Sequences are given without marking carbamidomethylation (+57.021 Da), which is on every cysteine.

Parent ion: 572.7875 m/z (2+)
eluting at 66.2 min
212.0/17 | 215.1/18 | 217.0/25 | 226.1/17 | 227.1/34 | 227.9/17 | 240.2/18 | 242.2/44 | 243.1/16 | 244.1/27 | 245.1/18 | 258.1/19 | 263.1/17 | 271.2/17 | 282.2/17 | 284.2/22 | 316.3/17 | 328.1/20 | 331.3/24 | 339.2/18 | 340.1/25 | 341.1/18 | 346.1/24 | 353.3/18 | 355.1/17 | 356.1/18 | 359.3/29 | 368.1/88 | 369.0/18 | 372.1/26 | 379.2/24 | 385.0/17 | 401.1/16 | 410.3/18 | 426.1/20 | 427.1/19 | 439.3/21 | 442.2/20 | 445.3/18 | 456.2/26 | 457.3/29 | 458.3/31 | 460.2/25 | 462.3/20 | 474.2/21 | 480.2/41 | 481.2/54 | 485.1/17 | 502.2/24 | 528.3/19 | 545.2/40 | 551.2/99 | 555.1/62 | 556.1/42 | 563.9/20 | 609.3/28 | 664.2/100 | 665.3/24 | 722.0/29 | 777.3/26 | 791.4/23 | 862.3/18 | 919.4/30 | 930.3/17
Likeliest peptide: ELHTIQM[Oxidation]EK
How sure: 80%
Other possibilities: other, 20%
Labelled peaks:
664.2	y5
551.2	y4
481.2	b4
665.3	y5 isotope
563.9	p-H2O++
258.1	y2-H2O
215.1	a2

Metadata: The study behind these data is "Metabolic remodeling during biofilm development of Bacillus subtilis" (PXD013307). The biological source of the sample is Bacillus subtilis subsp. subtilis NCIB 3610 = ATCC 6051 = DSM 10. The sample: strain: NCIB 3610; material: pellicle biofilm cells; time: 28 h. Protein cleavage by trypsin. Peptide fragmentation: HCD. Fragment masses are of low resolution, good to about 0.5 m/z.